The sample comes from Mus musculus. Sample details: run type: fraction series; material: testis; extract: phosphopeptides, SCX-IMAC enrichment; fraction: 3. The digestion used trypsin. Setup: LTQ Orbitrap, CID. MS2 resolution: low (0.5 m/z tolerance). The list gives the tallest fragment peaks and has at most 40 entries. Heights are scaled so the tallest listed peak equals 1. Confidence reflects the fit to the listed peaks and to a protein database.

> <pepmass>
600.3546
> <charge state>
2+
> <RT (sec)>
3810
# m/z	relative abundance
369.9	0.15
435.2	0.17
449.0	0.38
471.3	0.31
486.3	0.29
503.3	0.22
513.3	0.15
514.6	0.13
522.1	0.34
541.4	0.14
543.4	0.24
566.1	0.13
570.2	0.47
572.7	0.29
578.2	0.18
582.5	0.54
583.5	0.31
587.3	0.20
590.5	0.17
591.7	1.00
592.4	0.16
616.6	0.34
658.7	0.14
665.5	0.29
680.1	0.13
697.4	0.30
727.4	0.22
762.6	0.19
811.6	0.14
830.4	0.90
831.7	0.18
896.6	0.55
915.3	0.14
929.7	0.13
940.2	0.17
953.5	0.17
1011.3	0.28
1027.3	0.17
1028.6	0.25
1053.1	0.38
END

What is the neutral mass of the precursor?
From (m/z − 1.00728) × 2 we get 1198.695 Da.

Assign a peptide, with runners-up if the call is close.
(carb)-QVVTLLNELK
Probability: 0.90

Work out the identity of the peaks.
471.3  b(4)
503.3  y(4)
591.7  p-H2O^2
616.6  y(5)
697.4  b(6)
830.4  y(7)
929.7  y(8)
1028.6  y(9)

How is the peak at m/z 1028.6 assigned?
The peak at m/z 1028.6 belongs to y(9), i.e. the last 9 residues (VVTLLNELK), charge 1+.